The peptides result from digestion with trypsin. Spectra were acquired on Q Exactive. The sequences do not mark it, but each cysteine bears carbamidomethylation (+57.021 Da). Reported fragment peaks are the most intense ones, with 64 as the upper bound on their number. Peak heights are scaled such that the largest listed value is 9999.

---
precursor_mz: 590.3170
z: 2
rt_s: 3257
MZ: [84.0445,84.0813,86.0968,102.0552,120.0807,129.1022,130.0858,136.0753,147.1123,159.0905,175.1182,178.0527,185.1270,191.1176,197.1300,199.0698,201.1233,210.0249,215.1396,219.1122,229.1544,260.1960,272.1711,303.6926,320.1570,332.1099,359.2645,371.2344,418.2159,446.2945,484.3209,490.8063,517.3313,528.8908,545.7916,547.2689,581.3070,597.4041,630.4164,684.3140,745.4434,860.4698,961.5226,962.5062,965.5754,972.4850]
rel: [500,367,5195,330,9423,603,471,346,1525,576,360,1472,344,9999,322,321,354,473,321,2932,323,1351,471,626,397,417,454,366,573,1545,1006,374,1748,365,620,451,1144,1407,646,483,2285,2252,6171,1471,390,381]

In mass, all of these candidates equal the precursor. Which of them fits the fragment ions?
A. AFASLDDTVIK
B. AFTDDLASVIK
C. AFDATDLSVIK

B; AFTDDLASVIK.

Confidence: 0.99
Peak labels:
  191.1176 a2+
  120.0807 imm. F
  961.5226 y9+
  86.0968 imm. L/I
  219.1122 b2+
  745.4434 y7+
  860.4698 y8+
  517.3313 y5+
  446.2945 y4+
  147.1123 y1+
  260.1960 y2+
  581.3070 precursor-H2O++
  630.4164 y6+
  545.7916 y10-H2O++
  129.1022 y1-H2O+
  130.0858 y1-NH3+
  359.2645 y3+
  332.1099 int TDD
  320.1570 b3+
  84.0813 imm. K-NH3
  185.1270 int LA